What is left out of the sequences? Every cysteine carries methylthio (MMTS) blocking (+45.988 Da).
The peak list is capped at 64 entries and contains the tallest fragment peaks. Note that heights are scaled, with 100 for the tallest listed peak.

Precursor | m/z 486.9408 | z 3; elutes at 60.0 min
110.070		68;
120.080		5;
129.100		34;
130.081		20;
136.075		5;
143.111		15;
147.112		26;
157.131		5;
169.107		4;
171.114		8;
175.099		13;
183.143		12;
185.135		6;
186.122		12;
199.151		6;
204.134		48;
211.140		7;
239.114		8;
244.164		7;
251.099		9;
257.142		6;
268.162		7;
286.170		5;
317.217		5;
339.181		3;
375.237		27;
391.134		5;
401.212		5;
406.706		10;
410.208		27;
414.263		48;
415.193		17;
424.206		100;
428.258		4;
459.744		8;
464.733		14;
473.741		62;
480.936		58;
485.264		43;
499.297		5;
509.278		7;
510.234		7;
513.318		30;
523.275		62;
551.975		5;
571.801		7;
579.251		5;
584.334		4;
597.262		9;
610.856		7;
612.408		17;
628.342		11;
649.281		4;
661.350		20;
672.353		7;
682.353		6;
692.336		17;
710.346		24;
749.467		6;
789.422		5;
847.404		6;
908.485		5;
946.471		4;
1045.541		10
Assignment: HTK(fo)DSLHVVPLGK
Reliability: 0.45
Other possibilities: HTK(fo)DSLHVVPIGK (prob. 0.45)
The sequence fits with Ile and with Leu.
Measured neutral mass: 1457.801 Da
Peak assignments (best match):
- y1+, 147.11
- y2+, 204.13
- y3+, 317.22
- y6+, 612.41
- y7+, 749.47
- y7++, 375.24
- y11++, 610.86
- b2+, 239.11
- b4+, 510.23
- b5+, 597.26
- b6+, 710.35
- b7+, 847.40
- b7++, 424.21
- b8+, 946.47
- b8++, 473.74
- b9+, 1045.54
- b9++, 523.28
- b10++, 571.80
- b11++, 628.34
- y2-H2O+, 186.12
- b5-H2O+, 579.25
- b6-H2O+, 692.34
- b8-H2O++, 464.73
- a6+, 682.35
- precursor-H2O+++, 480.94
- LG internal, 171.11
- Imm-H, 110.07

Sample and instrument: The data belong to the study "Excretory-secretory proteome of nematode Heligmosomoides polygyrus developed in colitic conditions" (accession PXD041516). The sample under study is from Heligmosomoides polygyrus bakeri. Digest: trypsin. Instrument: LTQ Orbitrap Elite.